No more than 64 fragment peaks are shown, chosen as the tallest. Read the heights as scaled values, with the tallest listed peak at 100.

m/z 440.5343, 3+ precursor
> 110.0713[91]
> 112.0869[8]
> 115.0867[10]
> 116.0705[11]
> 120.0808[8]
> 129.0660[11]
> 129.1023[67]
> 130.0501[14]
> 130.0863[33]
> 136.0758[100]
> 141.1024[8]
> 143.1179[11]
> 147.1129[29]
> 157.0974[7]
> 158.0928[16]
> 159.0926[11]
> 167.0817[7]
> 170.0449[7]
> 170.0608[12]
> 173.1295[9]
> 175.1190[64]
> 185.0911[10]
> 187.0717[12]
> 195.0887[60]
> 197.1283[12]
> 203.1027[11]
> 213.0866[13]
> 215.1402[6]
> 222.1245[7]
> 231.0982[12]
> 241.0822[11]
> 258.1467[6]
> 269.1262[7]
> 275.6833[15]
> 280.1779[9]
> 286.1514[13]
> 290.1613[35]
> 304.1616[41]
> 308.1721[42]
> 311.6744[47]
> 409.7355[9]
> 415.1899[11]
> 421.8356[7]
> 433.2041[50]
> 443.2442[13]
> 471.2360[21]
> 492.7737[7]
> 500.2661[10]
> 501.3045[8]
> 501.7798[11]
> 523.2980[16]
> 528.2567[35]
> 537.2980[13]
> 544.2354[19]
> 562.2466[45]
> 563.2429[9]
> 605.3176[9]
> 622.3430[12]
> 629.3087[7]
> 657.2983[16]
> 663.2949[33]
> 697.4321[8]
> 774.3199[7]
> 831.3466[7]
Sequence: HGLYGETEEER
Conf.: 99%
Chemical formula: C55H82N16O22
Matched intensity: 61%
Organism: Oryctolagus cuniculus
Neutral mass: 1318.581 Da
Residues the ladder does not order: H1-G2
Peaks accounted for: 175.1190 (y1 +R) | 304.1616 (y2 +E) | 433.2041 (y3 +E) | 562.2466 (y4 +E) | 663.2949 (y5 +T) | 195.0887 (b2 +HG) | 308.1721 (b3 +L) | 471.2360 (b4 +Y) | 528.2567 (b5 +G) | 657.2983 (b6 +E) | 158.0928 (y1-NH3) | 286.1514 (y2-H2O) | 415.1899 (y3-H2O) | 544.2354 (y4-H2O) | 774.3199 (y6-H2O) | 831.3466 (y7-H2O) | 290.1613 (b3-H2O) | 280.1779 (a3) | 629.3087 (a6) | 187.0717 (internal GE) | 203.1027 (internal ET-CO) | 213.0866 (internal ET-H2O) | 231.0982 (internal ET) | 110.0713 (imm H) | 112.0869 (imm R-NH3) | 136.0758 (imm Y)

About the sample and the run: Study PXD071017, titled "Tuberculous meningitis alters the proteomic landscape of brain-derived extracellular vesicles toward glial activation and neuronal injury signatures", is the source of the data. Source organism: Oryctolagus cuniculus. The sample: material: brain-derived extracellular vesicles. The digest was prepared with trypsin. Data acquired on Orbitrap Exploris 240.